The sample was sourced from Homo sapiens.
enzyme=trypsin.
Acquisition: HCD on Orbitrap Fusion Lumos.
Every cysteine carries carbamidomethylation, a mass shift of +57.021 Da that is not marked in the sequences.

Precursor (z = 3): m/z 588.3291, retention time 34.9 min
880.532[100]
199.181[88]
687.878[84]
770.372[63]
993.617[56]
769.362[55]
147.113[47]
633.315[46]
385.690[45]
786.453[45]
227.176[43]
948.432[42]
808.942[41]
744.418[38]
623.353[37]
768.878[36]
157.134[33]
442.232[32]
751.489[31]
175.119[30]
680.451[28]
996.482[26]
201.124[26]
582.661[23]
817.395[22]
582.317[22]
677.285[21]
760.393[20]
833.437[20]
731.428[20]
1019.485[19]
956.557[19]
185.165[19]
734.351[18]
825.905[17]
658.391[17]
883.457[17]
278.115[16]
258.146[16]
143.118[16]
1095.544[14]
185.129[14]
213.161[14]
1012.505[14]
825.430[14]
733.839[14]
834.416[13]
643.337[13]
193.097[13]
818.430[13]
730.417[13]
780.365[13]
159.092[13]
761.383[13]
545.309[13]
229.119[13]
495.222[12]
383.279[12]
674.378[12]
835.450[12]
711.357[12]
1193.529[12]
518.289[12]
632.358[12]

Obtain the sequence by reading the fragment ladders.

With m/z 588.3291 and charge 3+, the precursor has a neutral mass of 1761.965 Da.

The y-ion series, read from the C-terminus, with a start of 19.018 (water plus a proton):
y1 147.113: +128.095 = K
y? 518.289: +371.176 = an open gap
y? 633.315: +115.026 = D
y? 770.372: +137.057 = H
y? 883.457: +113.085 = L/I
y? 1012.505: +129.048 = E
Last y ion to whole peptide (MH+): 750.47 = an open gap

The b series goes from the N-terminus, and its starting value is a proton (1.007):
b2 227.176: +226.169 = a mass that would fit L/I + L/I
b3 383.279: +156.103 = R
b? 680.451: +297.172 = an open gap
b? 751.489: +71.038 = A
b? 880.532: +129.043 = E
b? 993.617: +113.085 = L/I

Putting the steps together: (226.169 Da)R(297.172 Da)AELHD(371.176 Da)K. This is not a full sequence. Each L may be isoleucine.

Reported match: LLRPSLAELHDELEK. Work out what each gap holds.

The gap of 226.169 is LL, calculated 226.168.
The gap of 297.172 is PSL, calculated 297.169.
The gap of 371.176 is ELE, calculated 371.169.
The whole peptide comes to 1761.962 Da, against 1761.965 measured.

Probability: 99%
Annotation:
147.113  y1
518.289  y4
633.315  y5
770.372  y6
385.690  y6^2
883.457  y7
442.232  y7^2
1012.505  y8
227.176  b2
383.279  b3
680.451  b6
751.489  b7
880.532  b8
993.617  b9
623.353  b11^2
687.878  b12^2
744.418  b13^2
808.942  b14^2
258.146  y2-H2O
760.393  y13-NH3^2
199.181  a2
582.661  p-NH3^3
157.134  LA-CO internal
185.129  LA internal
201.124  SL internal
495.222  ELHD internal